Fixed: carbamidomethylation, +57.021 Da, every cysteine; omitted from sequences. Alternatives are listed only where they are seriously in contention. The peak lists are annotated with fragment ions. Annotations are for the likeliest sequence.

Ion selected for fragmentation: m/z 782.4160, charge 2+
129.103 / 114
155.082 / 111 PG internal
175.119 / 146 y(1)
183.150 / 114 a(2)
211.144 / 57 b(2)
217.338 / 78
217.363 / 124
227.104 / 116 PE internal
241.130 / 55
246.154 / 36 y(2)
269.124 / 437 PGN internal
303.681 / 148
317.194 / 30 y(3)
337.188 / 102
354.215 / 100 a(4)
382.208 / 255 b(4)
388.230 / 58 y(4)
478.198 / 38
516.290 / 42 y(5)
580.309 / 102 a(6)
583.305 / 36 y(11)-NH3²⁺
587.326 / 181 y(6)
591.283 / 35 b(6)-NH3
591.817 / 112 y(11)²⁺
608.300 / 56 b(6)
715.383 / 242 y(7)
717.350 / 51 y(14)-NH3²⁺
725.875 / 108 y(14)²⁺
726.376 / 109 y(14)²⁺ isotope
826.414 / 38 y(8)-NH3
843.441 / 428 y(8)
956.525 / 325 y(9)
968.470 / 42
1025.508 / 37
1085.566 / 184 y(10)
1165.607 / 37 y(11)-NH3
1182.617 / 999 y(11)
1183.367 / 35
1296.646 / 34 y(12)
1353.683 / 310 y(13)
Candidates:
  LPGNPEIQQAQAAAR (prob. 99%)
PTMs: none
Chemical formula: C66H110N22O22
Theoretical neutral mass: 1562.8165 Da
Matched intensity: 86%
Protein: ATP-dependent Clp protease ATP-binding subunit (IGS65_003420, A0AAX1K4C1)
Residues: 55-69
Species: Streptococcus mutans
Precursor neutral mass: 1562.817 Da

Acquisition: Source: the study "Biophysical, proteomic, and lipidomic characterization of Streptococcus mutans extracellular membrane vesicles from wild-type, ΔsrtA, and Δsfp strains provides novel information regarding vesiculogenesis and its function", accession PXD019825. The origin of the sample is Streptococcus mutans serotype C. Sample details: material: cytoplasmic membrane; medium: Terleckyj defined medium; genotype: wild type. Digestion protease: trypsin. Acquired on Q Exactive HF.